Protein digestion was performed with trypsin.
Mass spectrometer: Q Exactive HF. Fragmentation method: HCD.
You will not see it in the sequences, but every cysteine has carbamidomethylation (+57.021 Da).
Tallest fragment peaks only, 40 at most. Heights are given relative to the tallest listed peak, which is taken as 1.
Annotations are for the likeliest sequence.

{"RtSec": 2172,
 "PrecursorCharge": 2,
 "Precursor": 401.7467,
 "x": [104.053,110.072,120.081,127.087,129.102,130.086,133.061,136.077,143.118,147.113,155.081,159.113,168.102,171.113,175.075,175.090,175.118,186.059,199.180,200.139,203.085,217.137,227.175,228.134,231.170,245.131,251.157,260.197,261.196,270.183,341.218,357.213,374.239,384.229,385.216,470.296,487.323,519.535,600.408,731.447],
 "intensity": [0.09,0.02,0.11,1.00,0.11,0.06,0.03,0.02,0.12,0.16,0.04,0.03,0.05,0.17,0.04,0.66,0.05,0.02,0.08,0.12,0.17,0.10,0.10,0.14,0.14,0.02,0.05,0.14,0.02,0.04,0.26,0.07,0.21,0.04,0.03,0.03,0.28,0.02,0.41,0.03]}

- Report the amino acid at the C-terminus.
  Lysine (K).

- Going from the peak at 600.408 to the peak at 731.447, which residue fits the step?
  They sit 131.039 apart, and that matches methionine (M) (residue mass 131.040).

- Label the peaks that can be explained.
    147.113 y1
  260.197 y2
  374.239 y3
  487.323 y4
  600.408 y5
  731.447 y6
  203.085 b2
  129.102 y1-H2O
  130.086 y1-NH3
  357.213 y3-NH3
  470.296 y4-NH3
  175.090 a2
  199.180 internal-IL-CO
  200.139 internal-LN-CO
  217.137 internal-MI-CO
  227.175 internal-IL
  228.134 internal-LN
  245.131 internal-MI
  341.218 internal-ILN
  104.053 imm M

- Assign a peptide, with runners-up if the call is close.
  AMILNLK, firm, 99%

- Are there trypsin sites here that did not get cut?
  No, none.

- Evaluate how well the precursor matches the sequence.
  With a calculated m/z of 401.7464, the error comes to +0.7 ppm.

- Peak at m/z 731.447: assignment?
  The ion y6 gives the peak at m/z 731.447; it corresponds to the last 6 residues (MILNLK), charge 1+.